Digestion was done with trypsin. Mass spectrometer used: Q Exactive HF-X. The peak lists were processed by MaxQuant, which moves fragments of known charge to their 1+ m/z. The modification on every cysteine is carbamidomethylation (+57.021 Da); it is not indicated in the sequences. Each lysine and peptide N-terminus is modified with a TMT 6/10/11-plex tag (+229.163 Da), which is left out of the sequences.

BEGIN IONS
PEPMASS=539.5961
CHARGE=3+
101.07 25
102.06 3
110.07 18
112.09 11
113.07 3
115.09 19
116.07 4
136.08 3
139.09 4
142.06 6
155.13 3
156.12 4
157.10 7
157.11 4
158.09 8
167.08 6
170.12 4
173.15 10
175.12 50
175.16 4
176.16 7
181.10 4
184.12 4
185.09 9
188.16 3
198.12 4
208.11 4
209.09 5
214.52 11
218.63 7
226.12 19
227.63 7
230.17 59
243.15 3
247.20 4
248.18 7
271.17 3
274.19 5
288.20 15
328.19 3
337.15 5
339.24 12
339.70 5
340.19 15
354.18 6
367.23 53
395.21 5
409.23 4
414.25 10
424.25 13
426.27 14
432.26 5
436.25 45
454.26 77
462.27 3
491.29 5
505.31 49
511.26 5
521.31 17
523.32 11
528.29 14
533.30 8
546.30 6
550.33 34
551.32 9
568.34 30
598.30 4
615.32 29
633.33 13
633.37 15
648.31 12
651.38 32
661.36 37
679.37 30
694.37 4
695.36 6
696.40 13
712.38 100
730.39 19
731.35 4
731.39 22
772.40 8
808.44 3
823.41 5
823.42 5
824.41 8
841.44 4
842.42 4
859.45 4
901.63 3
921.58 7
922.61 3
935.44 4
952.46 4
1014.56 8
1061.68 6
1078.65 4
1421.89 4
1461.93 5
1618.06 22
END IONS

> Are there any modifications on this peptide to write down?
Yes, namely phosphorylation on S7.

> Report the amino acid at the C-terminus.
Residue: arginine (R).

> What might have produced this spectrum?
HSPQQPS(ph)NGSLR (0.90) or HSPQQPSNGS(ph)LR (0.10)

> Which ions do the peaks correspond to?
175.12 [y1], 288.20 [y2], 432.26 [y4], 546.30 [y5], 367.23 [b1], 184.12 [b1++], 454.26 [b2], 227.63 [b2++], 551.32 [b3], 679.37 [b4], 340.19 [b4++], 157.11 [y1-H2O], 158.09 [y1-NH3], 271.17 [y2-NH3], 414.25 [y4-H2O], 528.29 [y5-H2O], 615.32 [y6-H3PO4], 712.38 [y7-H3PO4], 436.25 [b2-H2O], 218.63 [b2-H2O++], 533.30 [b3-H2O], 661.36 [b4-H2O], 395.21 [b5-H2O++], 339.24 [a1], 426.27 [a2], 523.32 [a3], 651.38 [a4], 157.10 [int SP-CO], 167.08 [int SP-H2O], 185.09 [int SP], 198.12 [int PQ-CO], 226.12 [int PQ], 354.18 [int PQQ], 101.07 [imm Q], 110.07 [imm H], 112.09 [imm R-NH3], 230.17 [cleaved tag]